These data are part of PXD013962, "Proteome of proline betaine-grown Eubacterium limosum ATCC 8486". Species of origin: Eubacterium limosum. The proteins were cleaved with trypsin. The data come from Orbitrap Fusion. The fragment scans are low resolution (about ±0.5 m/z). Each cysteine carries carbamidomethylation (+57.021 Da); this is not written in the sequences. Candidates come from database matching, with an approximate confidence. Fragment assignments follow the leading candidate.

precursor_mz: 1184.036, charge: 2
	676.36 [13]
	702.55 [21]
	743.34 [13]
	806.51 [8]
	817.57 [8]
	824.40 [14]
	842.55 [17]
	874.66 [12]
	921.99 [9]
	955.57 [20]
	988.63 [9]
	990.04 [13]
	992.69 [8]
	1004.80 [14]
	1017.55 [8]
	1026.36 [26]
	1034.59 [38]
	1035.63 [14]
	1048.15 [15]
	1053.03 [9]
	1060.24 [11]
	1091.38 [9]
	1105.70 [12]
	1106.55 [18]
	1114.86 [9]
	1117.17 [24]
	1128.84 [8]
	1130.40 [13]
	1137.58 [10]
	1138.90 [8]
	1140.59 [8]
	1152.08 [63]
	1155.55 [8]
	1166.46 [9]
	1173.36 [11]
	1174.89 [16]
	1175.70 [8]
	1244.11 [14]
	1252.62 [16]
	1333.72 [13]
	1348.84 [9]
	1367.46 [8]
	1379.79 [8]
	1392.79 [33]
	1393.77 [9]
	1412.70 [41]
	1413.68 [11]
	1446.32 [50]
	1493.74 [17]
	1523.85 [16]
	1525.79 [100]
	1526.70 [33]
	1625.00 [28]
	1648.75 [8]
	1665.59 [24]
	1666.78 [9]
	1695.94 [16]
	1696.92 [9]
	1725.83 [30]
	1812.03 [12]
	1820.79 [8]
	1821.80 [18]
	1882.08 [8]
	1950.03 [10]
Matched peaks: [(1525.79, "y14"), (1412.70, "y13"), (1034.59, "y10"), (1526.70, "y14 13C"), (702.55, "y7"), (955.57, "b10"), (1821.80, "b18"), (842.55, "b9"), (1493.74, "b14"), (1695.94, "y16"), (1252.62, "y12"), (824.40, "b9-H2O"), (1035.63, "y10 13C"), (743.34, "b8"), (1333.72, "b13"), (874.66, "y9"), (1105.70, "y11"), (1413.68, "y13 13C"), (1950.03, "b19"), (1091.38, "y21++"), (1696.92, "y16 13C"), (1882.08, "y18"), (1017.55, "y10-NH3"), (1648.75, "b16-NH3"), (817.57, "y8"), (1155.55, "y22++")]
Best candidate: GELGEADAVLCM(+15.99)ACGDGVQTVAK
How sure: 0.99
PTMs: oxidation on M12 | Elemental formula: C95H159N27O37S3 | Share of listed intensity explained: 45% | Bond coverage: 15 of 22 | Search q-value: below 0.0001 | Order not shown by the fragments: L3-E5, A6-D7, G17-V18, T20-K23